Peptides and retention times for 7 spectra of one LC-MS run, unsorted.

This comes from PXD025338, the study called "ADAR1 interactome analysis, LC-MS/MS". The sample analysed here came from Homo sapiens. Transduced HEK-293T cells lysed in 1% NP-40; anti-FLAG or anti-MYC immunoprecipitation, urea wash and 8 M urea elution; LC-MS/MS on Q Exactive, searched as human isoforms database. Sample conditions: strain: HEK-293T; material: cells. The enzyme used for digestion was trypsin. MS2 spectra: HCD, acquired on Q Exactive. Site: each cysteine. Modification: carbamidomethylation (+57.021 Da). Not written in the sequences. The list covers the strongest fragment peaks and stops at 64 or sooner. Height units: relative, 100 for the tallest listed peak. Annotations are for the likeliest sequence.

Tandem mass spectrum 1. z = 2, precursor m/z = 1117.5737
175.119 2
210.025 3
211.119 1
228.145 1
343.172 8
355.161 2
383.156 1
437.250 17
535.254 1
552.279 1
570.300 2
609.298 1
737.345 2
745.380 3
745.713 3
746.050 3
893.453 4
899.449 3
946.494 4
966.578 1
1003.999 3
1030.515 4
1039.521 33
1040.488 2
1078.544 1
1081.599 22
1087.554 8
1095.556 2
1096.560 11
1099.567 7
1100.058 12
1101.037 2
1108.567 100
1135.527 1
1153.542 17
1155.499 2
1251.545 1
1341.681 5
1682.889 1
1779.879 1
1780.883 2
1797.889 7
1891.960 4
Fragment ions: y1 +R = 175.12, y3 +VY = 437.25, y4 +D = 552.28, y5 +G = 609.30, y7 +RQ = 893.45, y9 +ME = 1153.54, y16 = 1891.96, y16^2+ = 946.49, y17^2+ +D = 1004.00, b2 +AR = 228.15, b3 +D = 343.17, b5 +IN = 570.30, b9 = 966.58, b10 +D = 1081.60, b12 +ME = 1341.68, b16 = 1797.89, b16^2+ = 899.45, b18^2+ +VY = 1030.52, y4-17 = 535.25, y9-18 = 1135.53, y10-17 = 1251.55, b2-17 = 211.12, b16-18 = 1779.88, parent-18^2+ = 1108.57, b16-18 13C = 1780.88
Suggested sequence: ARDINAVLIDMERQGDVYR
Confidence: 0.99
Competing matches: nothing close
Eluted at 59.4 min

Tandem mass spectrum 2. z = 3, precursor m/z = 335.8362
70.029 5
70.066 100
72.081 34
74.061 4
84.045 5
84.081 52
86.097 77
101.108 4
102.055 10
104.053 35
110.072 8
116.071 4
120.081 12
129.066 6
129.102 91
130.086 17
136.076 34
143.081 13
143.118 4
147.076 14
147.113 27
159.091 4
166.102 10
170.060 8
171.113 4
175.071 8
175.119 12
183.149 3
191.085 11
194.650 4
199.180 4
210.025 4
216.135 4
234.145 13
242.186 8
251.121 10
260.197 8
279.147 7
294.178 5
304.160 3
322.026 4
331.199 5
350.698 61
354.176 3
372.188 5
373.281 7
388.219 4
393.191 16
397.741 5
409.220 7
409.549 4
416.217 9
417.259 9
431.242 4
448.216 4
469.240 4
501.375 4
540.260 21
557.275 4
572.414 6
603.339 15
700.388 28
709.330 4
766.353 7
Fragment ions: y1 +R = 175.12, y3 +NK = 417.26, y4 +W = 603.34, y5 +P = 700.39, y5^2+ = 350.70, y6^2+ +M = 416.22, b2 +SS = 175.07, a2 = 147.08, Imm-P = 70.07, Imm-K-17 = 84.08, Imm-K = 101.11, Imm-M = 104.05, Imm-W = 159.09
Suggested sequence: SSMPWNKR
Confidence: 0.99
Competing matches: nothing close
Eluted at 30.8 min

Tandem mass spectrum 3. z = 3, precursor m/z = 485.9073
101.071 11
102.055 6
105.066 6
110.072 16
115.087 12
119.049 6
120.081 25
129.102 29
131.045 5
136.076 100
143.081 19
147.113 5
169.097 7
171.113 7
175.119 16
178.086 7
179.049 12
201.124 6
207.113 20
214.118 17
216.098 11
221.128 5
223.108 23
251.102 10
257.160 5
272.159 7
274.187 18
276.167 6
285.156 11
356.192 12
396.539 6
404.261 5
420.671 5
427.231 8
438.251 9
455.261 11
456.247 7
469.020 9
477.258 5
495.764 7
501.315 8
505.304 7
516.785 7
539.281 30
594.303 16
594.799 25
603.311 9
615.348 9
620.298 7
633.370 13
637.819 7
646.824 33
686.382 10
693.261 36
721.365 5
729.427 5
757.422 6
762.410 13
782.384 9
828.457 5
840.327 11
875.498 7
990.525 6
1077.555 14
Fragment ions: y1 +R = 175.12, y2 +T = 276.17, y3 +K = 404.26, y4 +T = 505.30, y5 +Q = 633.37, y6 +E = 762.41, y7 +L = 875.50, y7^2+ = 438.25, y8 +D = 990.53, y8^2+ = 495.76, y9 +S = 1077.56, y9^2+ = 539.28, y10^2+ +Q = 603.31, y11^2+ +S = 646.82, b2 +YS = 251.10, y10-18^2+ = 594.30, y10-17^2+ = 594.80, y11-18^2+ = 637.82, a2 = 223.11, int SQ = 216.10, Imm-Q = 101.07, Imm-E = 102.06, Imm-Y = 136.08
Suggested sequence: YSQSDLEQTKTR
Confidence: 0.99
Competing matches: nothing close
Eluted at 26.4 min

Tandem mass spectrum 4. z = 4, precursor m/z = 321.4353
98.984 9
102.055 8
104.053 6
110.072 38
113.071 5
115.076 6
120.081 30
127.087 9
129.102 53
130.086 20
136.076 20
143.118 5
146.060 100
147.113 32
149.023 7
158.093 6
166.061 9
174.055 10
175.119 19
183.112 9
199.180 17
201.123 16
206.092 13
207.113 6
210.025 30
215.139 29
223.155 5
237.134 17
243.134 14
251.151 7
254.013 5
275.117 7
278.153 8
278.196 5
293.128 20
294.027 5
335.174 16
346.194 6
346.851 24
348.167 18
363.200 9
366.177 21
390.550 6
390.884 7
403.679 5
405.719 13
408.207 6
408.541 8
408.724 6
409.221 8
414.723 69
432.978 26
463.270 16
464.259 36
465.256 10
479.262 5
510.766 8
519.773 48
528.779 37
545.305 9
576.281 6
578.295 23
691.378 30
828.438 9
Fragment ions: y1 +K = 147.11, y2 +M = 278.15, y3 +G = 335.17, y4 +K = 463.27, y5 +D = 578.30, y6 +I = 691.38, y6^2+ = 346.19, y7 +H = 828.44, y7^2+ = 414.72, y8^2+ +V = 464.26, y9^2+ +E = 528.78, y10^3+ +L = 390.55, y1-18 = 129.10, y1-17 = 130.09, y7-18^2+ = 405.72, y9-18^2+ = 519.77, a2 = 199.18, int EVH-18 = 348.17, int EVH = 366.18, int LEVH = 479.26, Imm-E = 102.06, Imm-M = 104.05, Imm-H = 110.07, y10^3+ 13C = 390.88
Suggested sequence: ILEVHIDKGMK
Confidence: 0.99
Competing matches: nothing close
Eluted at 37.4 min

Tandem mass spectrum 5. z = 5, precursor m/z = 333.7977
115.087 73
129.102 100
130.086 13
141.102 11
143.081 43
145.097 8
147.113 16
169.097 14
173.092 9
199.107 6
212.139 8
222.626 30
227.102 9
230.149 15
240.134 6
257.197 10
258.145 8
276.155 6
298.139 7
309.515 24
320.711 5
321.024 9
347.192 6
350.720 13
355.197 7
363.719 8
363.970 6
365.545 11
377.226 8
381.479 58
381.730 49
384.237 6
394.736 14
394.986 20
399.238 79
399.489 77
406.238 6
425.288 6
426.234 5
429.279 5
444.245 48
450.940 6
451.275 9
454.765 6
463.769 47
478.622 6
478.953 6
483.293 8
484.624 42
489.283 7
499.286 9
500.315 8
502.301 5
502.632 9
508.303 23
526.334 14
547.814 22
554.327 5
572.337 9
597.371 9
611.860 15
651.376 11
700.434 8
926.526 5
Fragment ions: y1 +K = 147.11, y2 +E = 276.16, y3 +A = 347.19, y4 +P = 444.25, y4^2+ = 222.63, y5 +K = 572.34, y6 +K = 700.43, y6^2+ = 350.72, y8 +PE = 926.53, y8^2+ = 463.77, y8^3+ = 309.52, y9^2+ +A = 499.29, y10^2+ +P = 547.81, y10^3+ = 365.55, y11^2+ +K = 611.86, y12^3+ +K = 450.94, y13^3+ +T = 484.62, y14^3+ +A = 508.30, b2 +AA = 143.08, y1-18 = 129.10, y1-17 = 130.09, y2-18 = 258.15, y7-18^2+ = 406.24, y8-18^2+ = 454.77, b5-17 = 426.23, b6-17 = 554.33, b7-17 = 651.38, a2 = 115.09, int PA-28 = 141.10, int AT-28 = 145.10, int PA = 169.10, int AT = 173.09, int PE-28 = 199.11, int TK-18 = 212.14, int PE = 227.10, int TK = 230.15, int KK = 257.20, int APE = 298.14, int PEK = 355.20, int KKPA = 425.29, int ATKK = 429.28, int PEKK = 483.29, y12^3+ 13C = 451.28
Suggested sequence: AAATKKPAPEKKPAEK
Confidence: 0.90
Competing matches: nothing close
Eluted at 9.1 min

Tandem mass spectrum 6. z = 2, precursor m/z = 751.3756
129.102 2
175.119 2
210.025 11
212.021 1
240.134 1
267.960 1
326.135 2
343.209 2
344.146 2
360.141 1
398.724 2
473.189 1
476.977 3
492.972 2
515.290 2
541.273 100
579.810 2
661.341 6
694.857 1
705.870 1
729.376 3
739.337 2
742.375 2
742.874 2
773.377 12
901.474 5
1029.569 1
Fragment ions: y1 +R = 175.12, y7 = 773.38, y8 +K = 901.47, y9 +K = 1029.57, y9^2+ = 515.29, y10^2+ +E = 579.81, y12^2+ +TE = 694.86, b3 +(ac)-ATE = 344.15, b4 +E = 473.19, b6 +KK = 729.38, b3-18 = 326.14, parent-18^2+ = 742.38, parent-17^2+ = 742.87, int TEE = 360.14
Suggested sequence: (ac)-ATEEKKPETEAAR
Confidence: 0.99
Competing matches: nothing close
Eluted at 18.4 min

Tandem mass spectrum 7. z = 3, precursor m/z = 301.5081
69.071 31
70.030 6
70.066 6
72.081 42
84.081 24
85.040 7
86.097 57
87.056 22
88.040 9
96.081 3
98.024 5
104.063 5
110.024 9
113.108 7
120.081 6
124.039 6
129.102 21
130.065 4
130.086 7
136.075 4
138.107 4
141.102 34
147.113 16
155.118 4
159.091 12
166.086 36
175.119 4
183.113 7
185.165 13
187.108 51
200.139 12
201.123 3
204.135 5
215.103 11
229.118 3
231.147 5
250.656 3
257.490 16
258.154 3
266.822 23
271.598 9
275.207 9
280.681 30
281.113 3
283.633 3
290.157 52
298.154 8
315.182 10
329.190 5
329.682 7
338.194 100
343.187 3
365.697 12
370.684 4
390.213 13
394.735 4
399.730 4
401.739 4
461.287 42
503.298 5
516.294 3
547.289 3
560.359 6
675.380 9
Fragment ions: y1 +K = 147.11, y2 +K = 275.21, y2^2+ = 138.11, y3 +W = 461.29, y3^2+ = 231.15, y4 +V = 560.36, y4^2+ = 280.68, y5 +D = 675.38, y5^2+ = 338.19, y6^2+ +I = 394.74, y1-18 = 129.10, y1-17 = 130.09, y5-18^2+ = 329.19, y5-17^2+ = 329.68, a1 = 87.06, a2 = 200.14, int DV-28 = 187.11, int ID-28 = 201.12, int DV = 215.10, int ID = 229.12, int WK = 315.18, Imm-V = 72.08, Imm-K-17 = 84.08, Imm-L/I = 86.10, Imm-D = 88.04, Imm-W = 159.09
Suggested sequence: NIDVWKK
Confidence: 0.99
Competing matches: nothing close
Eluted at 33.7 min